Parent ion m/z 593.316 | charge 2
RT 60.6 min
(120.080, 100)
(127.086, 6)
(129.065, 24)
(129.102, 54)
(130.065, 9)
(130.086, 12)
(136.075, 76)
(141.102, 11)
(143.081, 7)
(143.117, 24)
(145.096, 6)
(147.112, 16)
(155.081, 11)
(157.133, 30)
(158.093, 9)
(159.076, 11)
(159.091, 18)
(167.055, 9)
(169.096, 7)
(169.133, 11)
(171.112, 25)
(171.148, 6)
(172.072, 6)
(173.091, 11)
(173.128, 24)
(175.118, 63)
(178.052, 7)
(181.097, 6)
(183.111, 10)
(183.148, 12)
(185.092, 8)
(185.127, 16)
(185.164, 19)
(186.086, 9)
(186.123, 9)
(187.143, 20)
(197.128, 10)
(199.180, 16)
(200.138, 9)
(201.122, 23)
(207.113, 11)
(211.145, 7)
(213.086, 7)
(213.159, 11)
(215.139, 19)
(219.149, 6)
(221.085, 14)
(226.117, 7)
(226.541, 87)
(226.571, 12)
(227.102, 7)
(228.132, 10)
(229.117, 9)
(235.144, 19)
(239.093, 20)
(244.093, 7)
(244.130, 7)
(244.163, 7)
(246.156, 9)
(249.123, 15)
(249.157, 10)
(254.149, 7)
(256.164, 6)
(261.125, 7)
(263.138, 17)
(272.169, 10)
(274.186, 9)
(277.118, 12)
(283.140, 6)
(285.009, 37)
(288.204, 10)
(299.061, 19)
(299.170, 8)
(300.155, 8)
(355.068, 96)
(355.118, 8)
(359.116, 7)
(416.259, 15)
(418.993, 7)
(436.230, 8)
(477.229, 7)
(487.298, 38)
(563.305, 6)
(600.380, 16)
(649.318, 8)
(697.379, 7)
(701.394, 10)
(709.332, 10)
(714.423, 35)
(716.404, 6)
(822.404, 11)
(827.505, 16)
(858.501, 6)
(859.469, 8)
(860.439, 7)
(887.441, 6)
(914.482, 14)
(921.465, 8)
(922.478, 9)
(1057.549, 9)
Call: GADDLNIAGLAR, probability 99%
Formula: C49H84N16O18
Calculated monoisotopic mass: 1184.6149 Da
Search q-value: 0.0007
Peak identities:
m/z 175.118: y1
m/z 246.156: y2
m/z 416.259: y4
m/z 487.298: y5
m/z 600.380: y6
m/z 714.423: y7
m/z 827.505: y8
m/z 1057.549: y10
m/z 129.065: b2
m/z 244.093: b3
m/z 359.116: b4
m/z 158.093: y1-NH3

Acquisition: Recorded for this sample: material: tomb wall material. For digestion, trypsin was used. Instrument used: Orbitrap Exploris 480.